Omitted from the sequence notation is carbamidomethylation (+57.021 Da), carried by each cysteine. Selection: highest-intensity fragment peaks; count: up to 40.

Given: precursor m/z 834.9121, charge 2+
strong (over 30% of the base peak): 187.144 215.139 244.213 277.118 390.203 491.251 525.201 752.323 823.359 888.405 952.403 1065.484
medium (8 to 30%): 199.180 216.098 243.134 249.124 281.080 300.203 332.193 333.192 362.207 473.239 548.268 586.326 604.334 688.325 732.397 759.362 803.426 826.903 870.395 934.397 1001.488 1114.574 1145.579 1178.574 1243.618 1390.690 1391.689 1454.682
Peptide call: TIFELIEAGM[Oxidation]SENAK
Conf.: 99%
PTMs: oxidation on M10
Molecular formula: C72H117N17O26S
Theoretical neutral mass: 1667.8076 Da
Source protein: RING-type domain-containing protein (EHI_193090, C4M9B1)
Location: 74-88
Residues whose order the peaks leave open: T1-I2, G9-M10, S11-E12, N13-K15
Annotated peaks: y_3 +NAK 332.193, y_5 +SE 548.268, y_7 +GM[Oxidation] 752.323, y_8 +A 823.359, y_9 +E 952.403, y_10 +I 1065.484, y_11 +L 1178.574, y_13 +FE 1454.682, b_2 +TI 215.139, b_3 +F 362.207, b_4 +E 491.251, b_5 +L 604.334, y_7-CH4SO 688.325, y_8-CH4SO 759.362, y_9-CH4SO 888.405, y_9-H2O 934.397, y_10-CH4SO 1001.488, y_11-CH4SO 1114.574, y_12-CH4SO 1243.618, y_13-CH4SO 1390.690, b_4-H2O 473.239, b_5-H2O 586.326, a_2 187.144, internal EL 243.134, internal FE-CO 249.124, internal FE 277.118, internal IFE 390.203, y_13-CH4SO 13C 1391.689

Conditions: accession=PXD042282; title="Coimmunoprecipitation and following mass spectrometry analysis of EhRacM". Organism of origin: Entamoeba histolytica HM-1:IMSS. Experimental condition: strain: HM-1:IMSS; material: trophozoites; genotype: HA-EhRacM overexpression; treatment: DSP crosslinking; medium: BIS medium; extract: anti-HA co-immunoprecipitation eluate. The proteins were cleaved with trypsin. Which instrument? Orbitrap Fusion Lumos.